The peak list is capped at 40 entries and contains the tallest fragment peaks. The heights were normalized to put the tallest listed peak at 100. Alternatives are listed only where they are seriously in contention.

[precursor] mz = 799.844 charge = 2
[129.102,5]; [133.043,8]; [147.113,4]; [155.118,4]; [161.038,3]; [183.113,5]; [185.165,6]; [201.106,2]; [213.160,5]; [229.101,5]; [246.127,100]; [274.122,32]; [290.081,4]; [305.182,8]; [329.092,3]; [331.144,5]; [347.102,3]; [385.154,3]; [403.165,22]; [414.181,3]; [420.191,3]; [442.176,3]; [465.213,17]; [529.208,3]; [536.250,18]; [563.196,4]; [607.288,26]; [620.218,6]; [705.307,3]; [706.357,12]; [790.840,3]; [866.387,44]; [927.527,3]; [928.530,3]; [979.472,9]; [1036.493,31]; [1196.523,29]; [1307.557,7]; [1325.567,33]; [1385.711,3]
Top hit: C[Carbamidomethyl]IEC[Carbamidomethyl]GIC[Carbamidomethyl]VAAC[Carbamidomethyl]GTK (near certain, 99%)
Mods: carbamidomethylation on C1, carbamidomethylation on C4, carbamidomethylation on C7 and carbamidomethylation on C11
Calculated mass: 1597.6721 Da
Share of listed intensity explained: 89%
Bond coverage: 11 of 13
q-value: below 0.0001
From protein: Fumarate reductase iron-sulfur subunit (frdB, A0AA86ALI7)
Organism: Sulfurospirillum multivorans
Labelled peaks:
129.102: y1-H2O
133.043: a1
147.113: y1
246.127: a2
274.122: b2
290.081: int EC[Carbamidomethyl]
305.182: y3
329.092: int EC[Carbamidomethyl]G-H2O
331.144: int C[Carbamidomethyl]GI
347.102: int EC[Carbamidomethyl]G
385.154: b3-H2O
403.165: b3
465.213: y4
536.250: y5
563.196: b4
607.288: y6
620.218: b5
706.357: y7
790.840: parent-H2O(2+)
866.387: y8
979.472: y9
1036.493: y10
1196.523: y11
1307.557: y12-H2O
1325.567: y12

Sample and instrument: The study's record names Sulfurospirillum multivorans and Sulfurospirillum cavolei NBRC 109482. Conditions of this sample: material: cells; extract: crude extract, short SDS gel cleanup. Peptides were produced with trypsin as the protease. Fragmentation was carried out by HCD, with Orbitrap Fusion as the instrument.